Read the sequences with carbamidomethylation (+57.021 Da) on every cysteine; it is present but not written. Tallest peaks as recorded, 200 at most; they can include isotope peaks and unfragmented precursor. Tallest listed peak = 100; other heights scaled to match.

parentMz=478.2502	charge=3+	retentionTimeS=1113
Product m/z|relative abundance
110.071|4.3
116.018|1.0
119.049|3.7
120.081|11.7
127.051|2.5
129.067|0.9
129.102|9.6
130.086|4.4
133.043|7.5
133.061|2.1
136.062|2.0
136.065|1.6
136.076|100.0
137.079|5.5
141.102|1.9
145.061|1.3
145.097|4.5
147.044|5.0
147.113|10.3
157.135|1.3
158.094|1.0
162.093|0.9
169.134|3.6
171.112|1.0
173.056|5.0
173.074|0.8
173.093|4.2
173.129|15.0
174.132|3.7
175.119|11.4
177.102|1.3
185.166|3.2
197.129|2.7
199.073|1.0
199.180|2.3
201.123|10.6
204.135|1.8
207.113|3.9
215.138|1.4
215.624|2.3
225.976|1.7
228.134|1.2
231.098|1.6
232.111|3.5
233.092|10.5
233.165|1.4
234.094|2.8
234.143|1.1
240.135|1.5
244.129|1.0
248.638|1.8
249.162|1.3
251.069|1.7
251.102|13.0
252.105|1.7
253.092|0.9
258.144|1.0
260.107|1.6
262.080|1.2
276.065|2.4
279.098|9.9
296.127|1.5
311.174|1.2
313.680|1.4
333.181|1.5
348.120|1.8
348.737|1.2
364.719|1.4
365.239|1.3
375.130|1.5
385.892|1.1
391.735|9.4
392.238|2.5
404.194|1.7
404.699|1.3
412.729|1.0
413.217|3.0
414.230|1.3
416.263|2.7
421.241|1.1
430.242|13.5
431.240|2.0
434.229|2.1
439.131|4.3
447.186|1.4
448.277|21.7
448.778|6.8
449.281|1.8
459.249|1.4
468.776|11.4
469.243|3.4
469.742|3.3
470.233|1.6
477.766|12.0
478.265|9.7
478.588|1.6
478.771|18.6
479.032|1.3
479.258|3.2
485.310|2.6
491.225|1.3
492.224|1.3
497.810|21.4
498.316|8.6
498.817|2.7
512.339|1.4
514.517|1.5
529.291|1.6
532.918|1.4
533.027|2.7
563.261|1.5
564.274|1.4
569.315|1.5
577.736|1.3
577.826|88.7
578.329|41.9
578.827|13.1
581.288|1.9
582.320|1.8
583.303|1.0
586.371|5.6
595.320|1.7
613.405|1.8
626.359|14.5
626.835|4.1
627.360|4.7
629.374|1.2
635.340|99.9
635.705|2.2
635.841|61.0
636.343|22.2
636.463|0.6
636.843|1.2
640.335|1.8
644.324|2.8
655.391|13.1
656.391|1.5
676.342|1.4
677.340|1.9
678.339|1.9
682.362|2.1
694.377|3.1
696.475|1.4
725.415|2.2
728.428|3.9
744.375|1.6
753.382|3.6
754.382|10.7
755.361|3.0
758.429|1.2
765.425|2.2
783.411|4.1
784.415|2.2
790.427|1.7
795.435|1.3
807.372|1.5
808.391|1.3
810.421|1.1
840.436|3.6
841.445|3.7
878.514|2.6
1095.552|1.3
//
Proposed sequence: YDCVIRPVPSAR (99%)
Modified residues: only the fixed ones | Monoisotopic mass: 1431.7293 Da | Bond coverage: 8 of 11 | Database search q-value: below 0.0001
Fragment ions: 133.043 (imm C(cam)), 136.076 (imm Y), 137.079 (imm Y M+1), 158.094 (y1-NH3), 169.134 (internal-PV-CO), 175.119 (y1), 197.129 (internal-PV), 207.113 (y4-NH3++), 215.624 (y4++), 232.111 (internal-CV-CO), 251.102 (a2), 252.105 (a2 M+1), 260.107 (internal-CV), 276.065 (internal-DC), 279.098 (b2), 313.680 (y6++), 391.735 (y7++), 392.238 (y7++ M+1), 404.194 (b6++), 404.699 (b6++ M+1), 413.217 (y4-NH3), 430.242 (y4), 439.131 (b3), 448.277 (y8++), 448.778 (y8++ M+1), 449.281 (y8++ M+2), 497.810 (y9++), 498.316 (y9++ M+1), 498.817 (y9++ M+2), 529.291 (internal-CVIR), 569.315 (y10-NH3++), 577.826 (y10++), 578.329 (y10++ M+1), 578.827 (y10++ M+2), 626.359 (y6), 627.360 (y6 M+1), 635.340 (y11++), 635.841 (y11++ M+1), 636.343 (y11++ M+2), 636.843 (y11++ M+3), 878.514 (y8-NH3)

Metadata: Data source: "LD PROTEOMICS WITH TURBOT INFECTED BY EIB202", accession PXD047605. Species: Scophthalmus maximus. Recorded for this sample: material: liver lipid droplets; time: 48 hours post-injection; treatment: PBS injection (control). The protein sample was treated with trypsin for digestion. How were the spectra acquired? On Q Exactive HF, using HCD.